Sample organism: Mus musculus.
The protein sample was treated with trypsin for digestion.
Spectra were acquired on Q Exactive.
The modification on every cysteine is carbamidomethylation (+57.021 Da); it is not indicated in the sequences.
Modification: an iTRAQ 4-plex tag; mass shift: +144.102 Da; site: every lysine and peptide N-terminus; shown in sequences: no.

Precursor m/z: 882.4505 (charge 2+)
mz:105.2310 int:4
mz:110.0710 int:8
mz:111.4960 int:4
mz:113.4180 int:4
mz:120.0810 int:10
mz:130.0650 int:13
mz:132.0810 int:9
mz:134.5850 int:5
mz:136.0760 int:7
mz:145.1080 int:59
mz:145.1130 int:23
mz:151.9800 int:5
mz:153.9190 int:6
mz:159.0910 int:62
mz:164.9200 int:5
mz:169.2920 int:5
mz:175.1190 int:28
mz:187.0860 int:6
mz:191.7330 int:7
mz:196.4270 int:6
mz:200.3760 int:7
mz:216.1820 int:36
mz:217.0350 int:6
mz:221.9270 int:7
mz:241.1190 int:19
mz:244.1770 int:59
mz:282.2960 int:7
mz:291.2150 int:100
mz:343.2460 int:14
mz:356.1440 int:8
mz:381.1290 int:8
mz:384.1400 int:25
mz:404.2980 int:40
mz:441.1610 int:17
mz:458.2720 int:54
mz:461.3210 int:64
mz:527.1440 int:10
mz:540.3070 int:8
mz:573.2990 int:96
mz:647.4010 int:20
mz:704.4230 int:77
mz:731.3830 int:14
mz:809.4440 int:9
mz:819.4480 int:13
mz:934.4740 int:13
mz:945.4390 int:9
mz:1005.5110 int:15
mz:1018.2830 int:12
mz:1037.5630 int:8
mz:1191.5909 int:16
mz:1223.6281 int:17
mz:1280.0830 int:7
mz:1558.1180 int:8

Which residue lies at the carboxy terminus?
It is lysine (K).

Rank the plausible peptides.
VVDDWAN[Deamidated]DGWGLK (strong, 90%)

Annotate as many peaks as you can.
291.2150: y1; 404.2980: y2; 461.3210: y3; 647.4010: y4; 704.4230: y5; 819.4480: y6; 934.4740: y7; 1005.5110: y8; 1191.5909: y9; 244.1770: b1; 343.2460: b2; 458.2720: b3; 573.2990: b4; 945.4390: b7; 216.1820: a1; 159.0910: immonium W; 145.1080: whole tag

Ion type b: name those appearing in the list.
b1, b2, b3, b4 and b7.

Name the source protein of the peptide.
Calnexin (Canx, P35564), residues 447 to 459.

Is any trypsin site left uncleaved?
None.

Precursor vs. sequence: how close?
Computed m/z 882.4458, giving +5.4 ppm error.